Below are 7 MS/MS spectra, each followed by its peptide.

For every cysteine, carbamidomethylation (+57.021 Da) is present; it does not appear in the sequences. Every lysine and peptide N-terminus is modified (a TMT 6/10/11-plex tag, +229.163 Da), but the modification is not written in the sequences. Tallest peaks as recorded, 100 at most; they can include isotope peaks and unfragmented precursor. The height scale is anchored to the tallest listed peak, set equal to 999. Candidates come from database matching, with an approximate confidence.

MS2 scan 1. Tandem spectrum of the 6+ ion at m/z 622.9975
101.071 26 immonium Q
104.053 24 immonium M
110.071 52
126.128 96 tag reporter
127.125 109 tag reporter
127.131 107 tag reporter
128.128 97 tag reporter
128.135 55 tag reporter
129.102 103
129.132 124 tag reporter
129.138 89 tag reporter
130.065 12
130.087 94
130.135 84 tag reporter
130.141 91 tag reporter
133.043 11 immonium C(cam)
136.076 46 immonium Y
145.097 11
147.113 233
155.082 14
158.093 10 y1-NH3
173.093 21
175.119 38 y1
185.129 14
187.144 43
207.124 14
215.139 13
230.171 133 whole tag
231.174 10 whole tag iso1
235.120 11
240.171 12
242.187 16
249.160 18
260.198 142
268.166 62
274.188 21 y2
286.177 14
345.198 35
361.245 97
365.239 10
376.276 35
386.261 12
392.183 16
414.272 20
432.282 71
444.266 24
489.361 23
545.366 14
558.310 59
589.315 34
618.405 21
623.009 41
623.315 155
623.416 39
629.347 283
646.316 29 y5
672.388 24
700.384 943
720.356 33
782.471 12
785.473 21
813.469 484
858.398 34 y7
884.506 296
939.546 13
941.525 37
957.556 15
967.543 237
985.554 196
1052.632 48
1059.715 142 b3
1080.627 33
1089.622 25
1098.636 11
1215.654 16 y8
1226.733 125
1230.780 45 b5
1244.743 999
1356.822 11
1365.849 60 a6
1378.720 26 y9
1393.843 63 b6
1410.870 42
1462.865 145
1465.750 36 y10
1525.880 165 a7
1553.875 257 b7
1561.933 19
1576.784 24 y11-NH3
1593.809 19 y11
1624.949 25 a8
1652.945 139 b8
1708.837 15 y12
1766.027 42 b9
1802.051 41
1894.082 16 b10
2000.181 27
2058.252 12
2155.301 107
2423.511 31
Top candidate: KKN[Deamidated]GNYCVLQMDQSYKPDENEVR
Match confidence: very likely, 85%
Could also be: none close
Calculated monoisotopic mass: 3731.9423 Da
From protein: Bifunctional purine biosynthesis protein ATIC (ATIC, P31939)

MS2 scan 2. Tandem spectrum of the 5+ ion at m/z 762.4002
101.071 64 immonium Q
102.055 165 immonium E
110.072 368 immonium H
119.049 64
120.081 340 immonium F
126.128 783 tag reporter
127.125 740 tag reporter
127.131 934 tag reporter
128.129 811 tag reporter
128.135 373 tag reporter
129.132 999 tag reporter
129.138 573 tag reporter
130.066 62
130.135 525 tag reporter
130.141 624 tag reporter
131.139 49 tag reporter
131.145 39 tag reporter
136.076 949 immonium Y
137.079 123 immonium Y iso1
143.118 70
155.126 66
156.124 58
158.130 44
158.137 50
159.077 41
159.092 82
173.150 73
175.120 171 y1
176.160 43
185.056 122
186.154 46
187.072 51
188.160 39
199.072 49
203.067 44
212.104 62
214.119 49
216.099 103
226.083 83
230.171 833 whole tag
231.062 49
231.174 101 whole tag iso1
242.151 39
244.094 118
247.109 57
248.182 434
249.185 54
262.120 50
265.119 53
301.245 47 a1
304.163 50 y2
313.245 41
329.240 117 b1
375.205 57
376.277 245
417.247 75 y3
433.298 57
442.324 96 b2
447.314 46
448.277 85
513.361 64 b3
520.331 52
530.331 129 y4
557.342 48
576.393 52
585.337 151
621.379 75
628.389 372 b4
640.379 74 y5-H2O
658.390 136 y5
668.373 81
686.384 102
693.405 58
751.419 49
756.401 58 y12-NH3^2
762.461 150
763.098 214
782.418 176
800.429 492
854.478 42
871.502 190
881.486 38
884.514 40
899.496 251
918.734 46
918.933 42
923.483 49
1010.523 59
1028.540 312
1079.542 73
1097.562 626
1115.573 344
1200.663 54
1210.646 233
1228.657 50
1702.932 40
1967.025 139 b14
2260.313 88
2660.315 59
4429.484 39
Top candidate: VLADPSDDTKGFFDPNTHENLTYLQLLER via the M+1 peak
Match confidence: very likely, 90%
Could also be: none close
Calculated monoisotopic mass: 3805.9569 Da
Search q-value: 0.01
From protein: Plectin (PLEC, Q15149)

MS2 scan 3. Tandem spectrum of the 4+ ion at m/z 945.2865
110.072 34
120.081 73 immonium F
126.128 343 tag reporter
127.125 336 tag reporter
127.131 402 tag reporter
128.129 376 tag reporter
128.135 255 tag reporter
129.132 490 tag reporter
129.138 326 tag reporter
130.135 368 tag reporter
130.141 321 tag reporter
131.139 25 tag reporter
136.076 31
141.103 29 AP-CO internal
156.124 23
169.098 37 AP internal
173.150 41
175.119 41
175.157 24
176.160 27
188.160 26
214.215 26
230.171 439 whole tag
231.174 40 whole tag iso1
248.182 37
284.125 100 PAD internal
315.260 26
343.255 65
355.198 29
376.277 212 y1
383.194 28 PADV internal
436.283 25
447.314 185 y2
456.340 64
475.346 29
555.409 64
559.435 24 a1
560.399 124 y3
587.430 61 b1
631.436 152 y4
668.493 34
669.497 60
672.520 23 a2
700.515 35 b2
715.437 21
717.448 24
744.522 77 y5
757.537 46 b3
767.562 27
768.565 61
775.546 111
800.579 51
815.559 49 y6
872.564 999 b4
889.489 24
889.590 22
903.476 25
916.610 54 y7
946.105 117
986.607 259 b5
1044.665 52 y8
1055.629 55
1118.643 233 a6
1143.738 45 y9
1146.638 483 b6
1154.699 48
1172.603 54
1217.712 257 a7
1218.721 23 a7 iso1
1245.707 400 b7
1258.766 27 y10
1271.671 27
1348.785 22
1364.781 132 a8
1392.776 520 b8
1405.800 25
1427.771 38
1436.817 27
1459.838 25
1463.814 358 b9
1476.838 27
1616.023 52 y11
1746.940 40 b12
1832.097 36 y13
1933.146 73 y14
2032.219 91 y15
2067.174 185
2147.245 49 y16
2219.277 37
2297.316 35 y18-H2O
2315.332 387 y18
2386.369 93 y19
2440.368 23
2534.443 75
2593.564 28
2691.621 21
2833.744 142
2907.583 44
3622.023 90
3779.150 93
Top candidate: KLGN[Deamidated]NCVFAPADVTSEKDVQTALALAK
Match confidence: near certain, 98%
Could also be: none close
Calculated monoisotopic mass: 3777.1158 Da
From protein: 3-hydroxyacyl-CoA dehydrogenase type-2 (HSD17B10, Q99714)

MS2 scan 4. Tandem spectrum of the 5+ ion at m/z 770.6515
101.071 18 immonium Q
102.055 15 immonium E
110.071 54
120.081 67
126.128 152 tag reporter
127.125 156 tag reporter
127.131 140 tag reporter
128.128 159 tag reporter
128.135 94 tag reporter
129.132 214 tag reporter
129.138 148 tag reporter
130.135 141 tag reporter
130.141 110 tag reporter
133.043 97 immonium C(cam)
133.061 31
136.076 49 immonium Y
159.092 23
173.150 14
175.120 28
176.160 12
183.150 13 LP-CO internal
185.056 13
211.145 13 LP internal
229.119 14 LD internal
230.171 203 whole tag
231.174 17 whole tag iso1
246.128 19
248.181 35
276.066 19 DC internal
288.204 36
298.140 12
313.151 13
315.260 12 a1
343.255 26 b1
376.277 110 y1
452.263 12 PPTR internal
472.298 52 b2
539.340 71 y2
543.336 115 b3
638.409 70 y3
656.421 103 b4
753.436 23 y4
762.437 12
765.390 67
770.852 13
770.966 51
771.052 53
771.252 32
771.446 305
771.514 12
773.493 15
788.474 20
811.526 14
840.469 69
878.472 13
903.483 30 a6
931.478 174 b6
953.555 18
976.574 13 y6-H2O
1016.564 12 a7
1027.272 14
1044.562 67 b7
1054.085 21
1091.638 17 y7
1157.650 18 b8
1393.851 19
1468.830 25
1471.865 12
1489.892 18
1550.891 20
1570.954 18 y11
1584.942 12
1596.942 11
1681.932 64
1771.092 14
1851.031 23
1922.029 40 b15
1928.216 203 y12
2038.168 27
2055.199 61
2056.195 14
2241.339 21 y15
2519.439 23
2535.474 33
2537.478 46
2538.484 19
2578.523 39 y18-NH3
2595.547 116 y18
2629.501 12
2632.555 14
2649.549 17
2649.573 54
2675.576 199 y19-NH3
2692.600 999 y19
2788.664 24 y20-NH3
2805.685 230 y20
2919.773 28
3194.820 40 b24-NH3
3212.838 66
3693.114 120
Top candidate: LEALDCILPPTRPTDKPLRLPLQDVYK
Match confidence: near certain, 99%
Could also be: none close
Calculated monoisotopic mass: 3848.2206 Da

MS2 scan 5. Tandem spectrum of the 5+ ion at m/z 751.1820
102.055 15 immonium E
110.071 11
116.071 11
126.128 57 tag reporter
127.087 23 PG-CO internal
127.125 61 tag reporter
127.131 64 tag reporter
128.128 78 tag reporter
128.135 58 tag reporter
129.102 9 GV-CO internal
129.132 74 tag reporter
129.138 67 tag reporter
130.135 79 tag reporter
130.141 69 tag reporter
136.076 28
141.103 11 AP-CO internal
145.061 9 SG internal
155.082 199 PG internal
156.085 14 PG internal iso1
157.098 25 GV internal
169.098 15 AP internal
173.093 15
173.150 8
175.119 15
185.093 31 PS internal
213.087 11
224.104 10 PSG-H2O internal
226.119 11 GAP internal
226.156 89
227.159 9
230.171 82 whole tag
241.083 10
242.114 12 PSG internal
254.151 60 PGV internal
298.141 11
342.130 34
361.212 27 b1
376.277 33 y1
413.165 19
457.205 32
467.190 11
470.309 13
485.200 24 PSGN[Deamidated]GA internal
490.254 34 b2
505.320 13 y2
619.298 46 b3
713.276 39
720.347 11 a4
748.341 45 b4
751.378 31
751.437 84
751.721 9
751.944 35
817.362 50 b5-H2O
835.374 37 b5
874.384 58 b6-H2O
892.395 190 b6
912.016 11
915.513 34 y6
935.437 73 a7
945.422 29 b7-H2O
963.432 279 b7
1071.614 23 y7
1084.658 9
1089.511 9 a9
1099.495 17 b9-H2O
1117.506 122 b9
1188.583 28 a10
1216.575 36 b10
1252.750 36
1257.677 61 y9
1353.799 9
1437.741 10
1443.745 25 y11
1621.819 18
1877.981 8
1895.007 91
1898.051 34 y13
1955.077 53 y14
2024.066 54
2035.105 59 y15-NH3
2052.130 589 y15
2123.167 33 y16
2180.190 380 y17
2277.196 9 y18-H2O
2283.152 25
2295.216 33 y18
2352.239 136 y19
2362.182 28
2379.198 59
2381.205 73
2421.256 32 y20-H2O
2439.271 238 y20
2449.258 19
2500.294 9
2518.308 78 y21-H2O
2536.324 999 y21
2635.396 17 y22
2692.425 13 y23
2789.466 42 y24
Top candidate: MEEESGAPGVPSGN[Deamidated]GAPGPKGEGERPAQNEK
Match confidence: very likely, 95%
Could also be: none close
Calculated monoisotopic mass: 3750.8728 Da
From protein: Heterogeneous nuclear ribonucleoprotein M (HNRNPM, P52272)

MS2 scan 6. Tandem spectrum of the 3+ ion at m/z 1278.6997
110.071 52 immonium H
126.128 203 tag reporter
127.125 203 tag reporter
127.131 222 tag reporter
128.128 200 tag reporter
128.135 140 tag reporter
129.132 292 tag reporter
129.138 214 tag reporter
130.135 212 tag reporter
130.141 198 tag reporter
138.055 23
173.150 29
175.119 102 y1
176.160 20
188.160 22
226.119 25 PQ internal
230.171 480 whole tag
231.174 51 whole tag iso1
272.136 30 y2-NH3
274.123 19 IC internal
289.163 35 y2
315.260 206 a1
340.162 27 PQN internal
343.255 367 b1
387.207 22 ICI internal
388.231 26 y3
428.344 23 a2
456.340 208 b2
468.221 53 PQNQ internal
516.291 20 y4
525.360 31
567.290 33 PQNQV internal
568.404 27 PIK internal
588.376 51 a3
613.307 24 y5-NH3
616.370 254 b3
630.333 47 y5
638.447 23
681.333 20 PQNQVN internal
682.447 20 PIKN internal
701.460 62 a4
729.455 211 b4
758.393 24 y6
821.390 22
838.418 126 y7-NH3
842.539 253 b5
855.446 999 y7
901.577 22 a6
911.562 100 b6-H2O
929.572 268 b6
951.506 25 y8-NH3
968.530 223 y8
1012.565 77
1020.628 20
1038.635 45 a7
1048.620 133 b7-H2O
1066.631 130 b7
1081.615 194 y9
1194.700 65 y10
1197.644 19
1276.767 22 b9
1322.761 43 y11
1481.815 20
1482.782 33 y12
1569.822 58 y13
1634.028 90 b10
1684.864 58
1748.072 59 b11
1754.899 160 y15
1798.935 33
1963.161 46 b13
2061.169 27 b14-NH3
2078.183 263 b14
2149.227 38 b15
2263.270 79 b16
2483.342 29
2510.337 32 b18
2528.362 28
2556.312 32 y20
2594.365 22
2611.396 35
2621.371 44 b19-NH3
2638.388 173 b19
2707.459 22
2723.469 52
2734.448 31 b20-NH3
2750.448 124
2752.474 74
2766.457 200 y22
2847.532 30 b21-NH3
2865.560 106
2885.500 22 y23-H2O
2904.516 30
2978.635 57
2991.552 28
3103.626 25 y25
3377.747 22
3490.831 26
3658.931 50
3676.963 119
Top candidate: IICILSHPIKNTNDANSCQIIIPQNQVNR via the M+2 peak
Match confidence: near certain, 99%
Could also be: none close
Calculated monoisotopic mass: 3831.0653 Da
From protein: Rab GDP dissociation inhibitor alpha (GDI1, P31150)

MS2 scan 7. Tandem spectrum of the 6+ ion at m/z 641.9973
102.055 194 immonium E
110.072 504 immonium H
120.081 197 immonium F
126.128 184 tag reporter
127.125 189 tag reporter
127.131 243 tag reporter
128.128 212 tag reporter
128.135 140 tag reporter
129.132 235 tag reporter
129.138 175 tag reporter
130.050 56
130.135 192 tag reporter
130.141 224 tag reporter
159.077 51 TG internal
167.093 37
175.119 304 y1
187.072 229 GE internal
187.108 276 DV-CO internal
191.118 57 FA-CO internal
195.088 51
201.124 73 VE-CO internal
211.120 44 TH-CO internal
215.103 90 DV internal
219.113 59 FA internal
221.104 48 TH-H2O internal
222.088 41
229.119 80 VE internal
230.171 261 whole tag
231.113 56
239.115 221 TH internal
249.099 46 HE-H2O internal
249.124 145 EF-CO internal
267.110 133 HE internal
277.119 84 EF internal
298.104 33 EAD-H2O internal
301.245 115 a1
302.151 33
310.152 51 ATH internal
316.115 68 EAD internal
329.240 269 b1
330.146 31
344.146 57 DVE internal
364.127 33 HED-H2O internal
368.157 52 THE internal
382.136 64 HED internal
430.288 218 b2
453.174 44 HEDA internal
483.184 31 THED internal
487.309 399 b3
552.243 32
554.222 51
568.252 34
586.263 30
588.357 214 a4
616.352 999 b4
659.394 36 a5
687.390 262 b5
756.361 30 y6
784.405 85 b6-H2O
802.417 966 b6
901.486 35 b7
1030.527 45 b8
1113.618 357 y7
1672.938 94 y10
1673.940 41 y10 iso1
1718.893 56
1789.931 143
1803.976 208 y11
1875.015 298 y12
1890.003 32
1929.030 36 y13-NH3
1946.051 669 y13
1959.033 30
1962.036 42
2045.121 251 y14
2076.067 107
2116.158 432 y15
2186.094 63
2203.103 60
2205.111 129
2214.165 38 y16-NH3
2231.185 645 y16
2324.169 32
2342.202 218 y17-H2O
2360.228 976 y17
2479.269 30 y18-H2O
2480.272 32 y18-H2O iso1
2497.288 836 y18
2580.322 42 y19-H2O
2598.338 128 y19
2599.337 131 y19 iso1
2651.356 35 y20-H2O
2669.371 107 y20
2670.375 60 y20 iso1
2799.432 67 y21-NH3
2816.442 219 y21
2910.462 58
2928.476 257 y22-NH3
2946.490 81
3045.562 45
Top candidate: VTGEADVEFATHEDAVAAMSKDKANMQHR via the M+1 peak
Match confidence: near certain, 99%
Could also be: none close
Calculated monoisotopic mass: 3844.9445 Da
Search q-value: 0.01
From protein: Heterogeneous nuclear ribonucleoprotein H (HNRNPH1, P31943)

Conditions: Organism of origin: Homo sapiens. Digestion protease: trypsin. The data come from Q Exactive HF-X. Fragment m/z values are singly charged equivalents where a charge could be assigned, and as recorded otherwise.